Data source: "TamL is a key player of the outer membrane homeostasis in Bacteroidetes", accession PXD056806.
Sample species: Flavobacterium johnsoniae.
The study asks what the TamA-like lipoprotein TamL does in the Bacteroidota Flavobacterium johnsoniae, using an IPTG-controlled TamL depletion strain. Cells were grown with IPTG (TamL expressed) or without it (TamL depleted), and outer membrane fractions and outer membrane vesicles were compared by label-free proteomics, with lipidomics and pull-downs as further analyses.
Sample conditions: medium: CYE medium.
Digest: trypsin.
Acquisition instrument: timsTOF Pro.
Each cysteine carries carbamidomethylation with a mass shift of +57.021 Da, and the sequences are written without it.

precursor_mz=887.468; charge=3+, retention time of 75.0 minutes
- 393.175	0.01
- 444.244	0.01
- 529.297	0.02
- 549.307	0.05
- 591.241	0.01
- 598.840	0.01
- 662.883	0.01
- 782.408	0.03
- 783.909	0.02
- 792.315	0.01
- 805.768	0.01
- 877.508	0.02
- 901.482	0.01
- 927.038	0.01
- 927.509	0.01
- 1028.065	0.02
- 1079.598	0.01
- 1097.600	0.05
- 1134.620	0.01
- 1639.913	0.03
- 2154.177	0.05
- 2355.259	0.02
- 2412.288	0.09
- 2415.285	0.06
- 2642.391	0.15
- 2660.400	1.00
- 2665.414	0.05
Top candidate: FTGSNTNSVISEVKVPVLCVPVDAK
Match probability: 0.90
Formula: C117H194N30O38S | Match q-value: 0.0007 | Measured neutral mass: 2659.382 Da | Termini: one end was not made by the enzyme | Residues whose order the peaks leave open: F1-T2, T6-I10, S11-V13, P16-V17, L18-V20, P21-K25
Annotation:
mz,ion
393.175,b_4
444.244,internal SEVK
529.297,y_5
549.307,y_10++
591.241,b_6-NH3
598.840,y_11++
662.883,y_12++
782.408,b_15++
792.315,b_8-NH3
901.482,y_8
1079.598,y_10-H2O
1097.600,y_10
1134.620,y_21++
1639.913,y_15
2154.177,y_20
2355.259,y_22
2412.288,y_23
2660.400,precursor